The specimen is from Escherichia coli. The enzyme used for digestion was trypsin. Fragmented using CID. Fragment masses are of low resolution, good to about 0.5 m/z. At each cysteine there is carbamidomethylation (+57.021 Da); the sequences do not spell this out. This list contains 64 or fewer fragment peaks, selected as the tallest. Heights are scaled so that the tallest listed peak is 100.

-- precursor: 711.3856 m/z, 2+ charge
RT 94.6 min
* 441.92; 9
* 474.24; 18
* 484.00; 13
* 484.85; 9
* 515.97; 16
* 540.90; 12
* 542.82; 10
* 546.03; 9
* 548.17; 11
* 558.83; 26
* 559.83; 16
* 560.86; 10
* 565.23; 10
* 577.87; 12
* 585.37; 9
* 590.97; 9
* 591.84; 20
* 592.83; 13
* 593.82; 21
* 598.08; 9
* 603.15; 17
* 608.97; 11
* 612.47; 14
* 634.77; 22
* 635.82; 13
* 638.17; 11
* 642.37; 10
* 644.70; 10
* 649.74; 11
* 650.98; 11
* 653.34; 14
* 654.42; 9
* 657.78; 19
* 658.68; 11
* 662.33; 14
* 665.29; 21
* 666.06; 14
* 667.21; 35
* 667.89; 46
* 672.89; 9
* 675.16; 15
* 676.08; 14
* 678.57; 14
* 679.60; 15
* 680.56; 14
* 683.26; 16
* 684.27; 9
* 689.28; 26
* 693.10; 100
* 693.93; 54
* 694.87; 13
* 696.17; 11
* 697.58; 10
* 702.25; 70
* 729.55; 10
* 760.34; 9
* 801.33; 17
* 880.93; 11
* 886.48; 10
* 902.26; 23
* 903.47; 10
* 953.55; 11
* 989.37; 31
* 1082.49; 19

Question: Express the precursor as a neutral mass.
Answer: Result 1420.757 Da; calc: (m/z − 1.00728) × 2.

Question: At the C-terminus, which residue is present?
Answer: That is arginine (R).

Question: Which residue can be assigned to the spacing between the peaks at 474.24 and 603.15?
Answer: They sit 128.91 apart, and that matches glutamate (E) (residue mass 129.04).

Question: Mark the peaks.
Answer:
474.24 y4
603.15 y5
801.33 y7
989.37 y9

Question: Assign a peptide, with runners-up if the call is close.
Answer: FTALSTVVEAIDR [very high, 99%]